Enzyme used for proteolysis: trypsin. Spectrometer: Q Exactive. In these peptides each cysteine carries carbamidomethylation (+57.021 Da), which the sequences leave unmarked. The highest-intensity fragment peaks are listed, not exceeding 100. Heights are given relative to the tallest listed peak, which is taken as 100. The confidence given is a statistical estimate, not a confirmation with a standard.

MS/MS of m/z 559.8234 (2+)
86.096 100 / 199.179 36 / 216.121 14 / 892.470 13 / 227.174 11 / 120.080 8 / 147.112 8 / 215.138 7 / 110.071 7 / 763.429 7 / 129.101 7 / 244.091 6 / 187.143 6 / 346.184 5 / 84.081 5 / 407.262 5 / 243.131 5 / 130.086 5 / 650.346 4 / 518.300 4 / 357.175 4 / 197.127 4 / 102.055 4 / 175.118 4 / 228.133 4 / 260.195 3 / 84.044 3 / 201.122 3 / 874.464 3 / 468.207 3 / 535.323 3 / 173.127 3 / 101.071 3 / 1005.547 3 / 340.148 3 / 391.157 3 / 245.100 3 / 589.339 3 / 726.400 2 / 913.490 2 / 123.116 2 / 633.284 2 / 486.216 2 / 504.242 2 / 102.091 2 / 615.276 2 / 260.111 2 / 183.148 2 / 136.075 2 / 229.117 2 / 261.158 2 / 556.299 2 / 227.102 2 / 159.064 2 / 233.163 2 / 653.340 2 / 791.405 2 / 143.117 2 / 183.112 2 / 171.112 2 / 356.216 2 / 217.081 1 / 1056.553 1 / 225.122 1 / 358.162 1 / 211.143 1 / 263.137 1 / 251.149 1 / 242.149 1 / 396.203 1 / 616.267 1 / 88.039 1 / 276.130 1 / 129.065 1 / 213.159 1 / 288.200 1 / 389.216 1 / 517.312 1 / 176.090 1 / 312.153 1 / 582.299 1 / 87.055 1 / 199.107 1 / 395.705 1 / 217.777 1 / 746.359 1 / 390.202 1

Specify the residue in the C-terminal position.
K = lysine.

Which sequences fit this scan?
LLELDQFLK (strong, 90%)

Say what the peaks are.
y1+: 147.112
y2+: 260.195
y3+: 407.262
y4+: 535.323
y5+: 650.346
y6+: 763.429
y7+: 892.470
y8+: 1005.547
b2+: 227.174
b3+: 356.216
y1-H2O+: 129.101
y1-NH3+: 130.086
y4-H2O+: 517.312
y7-H2O+: 874.464
a2+: 199.179
int. LD-CO: 201.122
int. LE-CO: 215.138
int. LE-H2O: 225.122
int. LD: 229.117
int. FL-CO: 233.163
int. LE: 243.131
int. DQ: 244.091
int. FL: 261.158
int. QF: 276.130
int. LDQ: 357.175
int. QFL: 389.216
int. DQF: 391.157
int. ELDQ: 486.216
int. LDQF: 504.242
immonium E-H2O: 84.044
immonium K-NH3: 84.081
immonium L/I: 86.096
immonium D: 88.039
immonium Q: 101.071
immonium E: 102.055
immonium F: 120.080

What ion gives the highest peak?
That peak, m/z 86.096, is immonium L/I: the immonium ion of leucine or isoleucine.

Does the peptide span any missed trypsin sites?
No missed sites.

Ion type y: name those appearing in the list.
y1, y2, y3, y4, y5, y6, y7 and y8.